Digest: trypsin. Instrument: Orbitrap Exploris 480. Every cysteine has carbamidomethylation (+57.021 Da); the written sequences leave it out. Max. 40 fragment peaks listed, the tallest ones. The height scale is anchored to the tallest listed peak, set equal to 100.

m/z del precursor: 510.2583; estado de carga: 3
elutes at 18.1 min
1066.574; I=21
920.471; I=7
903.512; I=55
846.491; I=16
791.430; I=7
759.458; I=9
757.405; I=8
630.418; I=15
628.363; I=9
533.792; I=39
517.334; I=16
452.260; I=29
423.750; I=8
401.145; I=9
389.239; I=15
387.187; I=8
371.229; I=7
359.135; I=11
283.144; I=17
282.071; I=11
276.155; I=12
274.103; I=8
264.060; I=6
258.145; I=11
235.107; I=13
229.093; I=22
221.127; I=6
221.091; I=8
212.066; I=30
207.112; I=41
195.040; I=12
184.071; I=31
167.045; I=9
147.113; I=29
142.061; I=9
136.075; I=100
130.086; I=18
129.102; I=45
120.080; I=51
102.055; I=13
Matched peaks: 102.055 imm. E; 120.080 imm. F; 129.102 y1-H2O; 130.086 y1-NH3; 136.075 imm. Y; 147.113 y1; 207.112 SF-CO internal; 212.066 b2-NH3; 221.091 YG internal; 229.093 b2; 235.107 SF internal; 258.145 y2-H2O; 274.103 GSE internal; 276.155 y2; 371.229 y3-H2O; 387.187 GSEL internal; 389.239 y3; 423.750 y7²⁺; 452.260 y8²⁺; 517.334 y4; 533.792 y9²⁺; 630.418 y5; 759.458 y6; 846.491 y7; 903.512 y8; 1066.574 y9
Best match: NNSFYGSELKIEK (0.99)
PTMs: none | Molecular formula: C68H105N17O23 | Explained intensity: 81% | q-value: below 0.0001 | Measured neutral mass: 1527.753 Da